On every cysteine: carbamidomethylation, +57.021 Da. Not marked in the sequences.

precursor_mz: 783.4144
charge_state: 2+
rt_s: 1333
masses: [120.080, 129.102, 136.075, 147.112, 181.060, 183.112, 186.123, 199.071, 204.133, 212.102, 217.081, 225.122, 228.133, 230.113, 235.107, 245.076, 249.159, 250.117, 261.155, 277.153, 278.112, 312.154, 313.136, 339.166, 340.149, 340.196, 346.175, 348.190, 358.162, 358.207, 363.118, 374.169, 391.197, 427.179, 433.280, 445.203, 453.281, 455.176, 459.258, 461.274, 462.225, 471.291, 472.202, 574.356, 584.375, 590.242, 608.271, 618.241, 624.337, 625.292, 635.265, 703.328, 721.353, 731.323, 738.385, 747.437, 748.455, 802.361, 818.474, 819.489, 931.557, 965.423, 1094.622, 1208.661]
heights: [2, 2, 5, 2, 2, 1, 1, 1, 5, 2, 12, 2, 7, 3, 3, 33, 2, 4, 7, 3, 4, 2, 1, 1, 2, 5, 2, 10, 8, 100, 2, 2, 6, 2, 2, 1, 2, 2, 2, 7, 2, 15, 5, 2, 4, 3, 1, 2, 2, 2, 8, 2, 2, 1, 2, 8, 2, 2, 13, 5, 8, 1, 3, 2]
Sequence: DELNYLAYIIPGGK 0.99
Modifications: none; Elemental formula: C73H112N16O22; Error: +0.3 ppm; Share of listed intensity explained: 85%; Bonds covered: 12 of 13; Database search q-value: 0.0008
Fragment ions: 129.10 = y1-H2O; 136.08 = immonium Y; 147.11 = y1; 186.12 = y2-H2O; 204.13 = y2; 212.10 = PGG internal; 217.08 = a2; 228.13 = LN internal; 235.11 = AY internal; 245.08 = b2; 249.16 = YL-CO internal; 250.12 = NY-CO internal; 261.16 = y3; 277.15 = YL internal; 278.11 = NY internal; 340.15 = b3-H2O; 340.20 = y4-H2O; 348.19 = YLA internal; 358.16 = b3; 358.21 = y4; 391.20 = LNY internal; 455.18 = b4-NH3; 461.27 = LAYI internal; 471.29 = y5; 472.20 = b4; 584.38 = y6; 618.24 = b5-NH3; 635.27 = b5; 731.32 = b6-NH3; 747.44 = y7; 802.36 = b7-NH3; 818.47 = y8; 931.56 = y9; 965.42 = b8-NH3; 1094.62 = y10; 1208.66 = y11

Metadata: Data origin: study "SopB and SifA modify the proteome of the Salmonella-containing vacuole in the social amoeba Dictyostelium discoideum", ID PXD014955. The study covers Dictyostelium discoideum and Salmonella enterica subsp. enterica serovar Typhimurium str. 14028S. The study asks how the Salmonella Typhimurium effectors SopB and SifA remodel the Salmonella-containing vacuole in the amoeba Dictyostelium discoideum. Fractions enriched in the vacuoles were isolated from amoebae infected with wild-type, sopB or sifA bacteria and analysed by gel-fractionated shotgun proteomics. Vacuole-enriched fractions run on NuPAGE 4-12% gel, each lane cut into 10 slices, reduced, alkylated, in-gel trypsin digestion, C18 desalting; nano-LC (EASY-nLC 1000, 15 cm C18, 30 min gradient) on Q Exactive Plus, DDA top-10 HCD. Experimental condition: fraction: gel slice 5. Proteins were subjected to digestion with trypsin. Fragmentation was carried out by HCD.